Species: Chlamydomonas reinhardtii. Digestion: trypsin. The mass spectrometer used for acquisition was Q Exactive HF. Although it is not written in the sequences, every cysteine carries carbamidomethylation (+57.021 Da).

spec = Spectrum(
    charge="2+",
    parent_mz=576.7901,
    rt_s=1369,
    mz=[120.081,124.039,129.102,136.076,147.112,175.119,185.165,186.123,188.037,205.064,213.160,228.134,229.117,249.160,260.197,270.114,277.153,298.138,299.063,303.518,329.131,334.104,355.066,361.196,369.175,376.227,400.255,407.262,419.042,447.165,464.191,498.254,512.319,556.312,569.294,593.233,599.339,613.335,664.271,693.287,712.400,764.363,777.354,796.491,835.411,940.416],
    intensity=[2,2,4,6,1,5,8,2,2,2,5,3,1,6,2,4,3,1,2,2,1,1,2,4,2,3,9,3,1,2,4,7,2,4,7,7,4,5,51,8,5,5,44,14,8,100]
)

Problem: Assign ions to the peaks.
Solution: [(136.076, "imm(Y)"), (175.119, "y1"), (185.165, "a2"), (213.160, "b2"), (249.160, "int. LY-CO"), (277.153, "int. LY"), (447.165, "y3-NH3"), (464.191, "y3"), (593.233, "y4"), (664.271, "y5"), (777.354, "y6"), (940.416, "y7")]

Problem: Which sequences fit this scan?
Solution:
* VLYLAECER | 0.99

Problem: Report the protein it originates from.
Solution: Armadillo-like repeats domain-containing protein (CHLRE_09g402950v5, A0A2K3DCP5), residues 352 to 360.

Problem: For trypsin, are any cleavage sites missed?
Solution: No.

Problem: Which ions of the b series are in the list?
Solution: b2.

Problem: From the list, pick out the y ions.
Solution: y1, y3, y4, y5, y6 and y7.